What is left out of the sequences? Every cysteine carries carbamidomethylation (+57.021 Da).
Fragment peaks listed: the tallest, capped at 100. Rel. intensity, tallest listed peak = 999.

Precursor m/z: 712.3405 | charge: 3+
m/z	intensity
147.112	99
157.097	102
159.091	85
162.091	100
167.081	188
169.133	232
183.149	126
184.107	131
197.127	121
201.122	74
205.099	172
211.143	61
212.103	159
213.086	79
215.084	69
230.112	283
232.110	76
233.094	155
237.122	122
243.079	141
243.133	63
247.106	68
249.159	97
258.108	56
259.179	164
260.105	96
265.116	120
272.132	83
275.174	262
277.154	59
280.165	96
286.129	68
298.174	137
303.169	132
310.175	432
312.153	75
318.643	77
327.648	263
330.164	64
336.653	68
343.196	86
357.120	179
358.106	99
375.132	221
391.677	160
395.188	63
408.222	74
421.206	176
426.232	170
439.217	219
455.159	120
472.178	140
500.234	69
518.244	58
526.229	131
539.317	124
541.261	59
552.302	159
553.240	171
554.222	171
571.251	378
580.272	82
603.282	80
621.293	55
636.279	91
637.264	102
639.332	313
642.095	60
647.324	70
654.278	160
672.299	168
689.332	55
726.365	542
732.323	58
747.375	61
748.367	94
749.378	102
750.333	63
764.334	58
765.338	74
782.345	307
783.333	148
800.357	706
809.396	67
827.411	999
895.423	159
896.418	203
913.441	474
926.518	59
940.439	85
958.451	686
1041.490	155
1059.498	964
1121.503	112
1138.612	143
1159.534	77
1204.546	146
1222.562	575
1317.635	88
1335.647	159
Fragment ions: 147.112 (y1), 310.175 (y2), 439.217 (y3), 552.302 (y4), 639.332 (y5), 726.365 (y6), 827.411 (y7), 958.451 (y8), 1059.498 (y9), 1222.562 (y10), 1335.647 (y11), 260.105 (b2), 375.132 (b3), 571.251 (b5), 672.299 (b6), 800.357 (b7), 913.441 (b8), 421.206 (y3-H2O), 809.396 (y7-H2O), 940.439 (y8-H2O), 1041.490 (y9-H2O), 1204.546 (y10-H2O), 1317.635 (y11-H2O), 243.079 (b2-NH3), 357.120 (b3-H2O), 358.106 (b3-NH3), 455.159 (b4-NH3), 553.240 (b5-H2O), 554.222 (b5-NH3), 782.345 (b7-H2O), 783.333 (b7-NH3), 895.423 (b8-H2O), 896.418 (b8-NH3), 1159.534 (b10-H2O), 232.110 (a2), 169.133 (PV-CO internal), 197.127 (PV internal), 201.122 (VT internal), 205.099 (TM-CO internal), 212.103 (TQ-H2O internal), 213.086 (DP internal), 215.084 (TM-H2O internal), 230.112 (TQ internal), 233.094 (TM internal), 237.122 (YT-CO internal), 243.133 (LE internal), 247.106 (YT-H2O internal), 249.159 (LY-CO internal), 265.116 (YT internal), 277.154 (LY internal), 280.165 (PVT-H2O internal), 298.174 (PVT internal), 312.153 (DPV internal), 330.164 (SLE internal), 343.196 (TQL internal), 426.232 (PVTQ internal), 539.317 (PVTQL internal)
Putative peptide: QMDPVTQLYTMTSSLEYK
Confidence in the match: confident, 99%
Close rivals: -
Modified residues: none; Chemical formula: C93H147N21O32S2; Monoisotopic mass: 2133.9962 Da; Precursor mass error: +1.6 ppm; Bonds covered: 15 of 17; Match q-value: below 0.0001; Neutral mass: 2134.000 Da

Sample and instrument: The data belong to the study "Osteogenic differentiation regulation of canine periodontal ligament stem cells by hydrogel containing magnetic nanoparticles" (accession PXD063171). Sample source (organism): Canis lupus lupus. Sample conditions: material: periodontal ligament stem cells. Enzyme: trypsin. Which instrument? Q Exactive.